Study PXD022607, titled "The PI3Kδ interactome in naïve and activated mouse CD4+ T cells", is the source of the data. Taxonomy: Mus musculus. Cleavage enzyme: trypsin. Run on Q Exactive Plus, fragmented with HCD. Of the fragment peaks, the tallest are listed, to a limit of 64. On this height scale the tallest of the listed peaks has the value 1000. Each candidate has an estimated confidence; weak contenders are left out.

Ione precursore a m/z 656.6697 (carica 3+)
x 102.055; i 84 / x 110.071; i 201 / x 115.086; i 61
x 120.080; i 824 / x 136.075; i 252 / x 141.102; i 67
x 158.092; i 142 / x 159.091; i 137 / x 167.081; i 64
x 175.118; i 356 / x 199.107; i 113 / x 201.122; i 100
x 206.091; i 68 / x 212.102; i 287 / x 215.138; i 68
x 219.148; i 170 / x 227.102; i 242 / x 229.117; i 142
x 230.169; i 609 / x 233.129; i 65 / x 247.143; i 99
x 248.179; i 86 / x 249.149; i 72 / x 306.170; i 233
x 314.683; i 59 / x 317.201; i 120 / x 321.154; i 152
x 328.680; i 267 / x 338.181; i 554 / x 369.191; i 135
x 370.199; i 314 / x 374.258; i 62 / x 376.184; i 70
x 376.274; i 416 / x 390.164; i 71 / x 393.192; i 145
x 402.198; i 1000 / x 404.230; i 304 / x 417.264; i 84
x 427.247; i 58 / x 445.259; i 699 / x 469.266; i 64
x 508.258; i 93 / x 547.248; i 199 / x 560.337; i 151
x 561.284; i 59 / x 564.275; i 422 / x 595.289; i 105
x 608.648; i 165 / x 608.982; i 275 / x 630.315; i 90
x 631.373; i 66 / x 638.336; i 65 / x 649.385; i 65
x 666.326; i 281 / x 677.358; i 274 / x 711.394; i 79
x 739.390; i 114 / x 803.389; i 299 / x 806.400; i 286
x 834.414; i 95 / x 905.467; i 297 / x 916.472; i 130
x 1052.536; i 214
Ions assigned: y1 +R at 175.118 | y2 +Y at 338.181 | y4 +PE at 564.275 | y5 +I at 677.358 | y6 +E at 806.400 | y7 +V at 905.467 | y8 +F at 1052.536 | b1 +[TMT6plex]-S at 317.201 | b2 +Q at 445.259 | b5 +PNM[Oxidation] at 803.389 | b6 +L at 916.472 | y1-NH3 at 158.092 | y2-NH3 at 321.154 | y4-NH3 at 547.248 | b2-H2O at 427.247 | b5-CH4SO at 739.390 | a2 at 417.264 | internal PE-CO at 199.107 | internal VE-CO at 201.122 | internal PN at 212.102 | internal FV-CO at 219.148 | internal PE at 227.102 | internal VE at 229.117 | internal FV at 247.143 | internal FVE at 376.184 | internal PEY at 390.164 | imm. E at 102.055 | imm. F at 120.080 | imm. Y at 136.075 | cleaved tag at 230.169
ID: [TMT6plex]-SQPNM[Oxidation]LFVEIPEYR [0.99]
Calculated monoisotopic mass: 1967.0025 Da
Explained intensity: 58%
Cleavages seen: 10 of 13
From protein: Nuclear factor of activated T-cells, cytoplasmic 2 (Nfatc2, Q60591)
Position in protein: 635-648
Precursor neutral mass: 1966.987 Da
Stretches of unproven order: P3-M5, P11-E12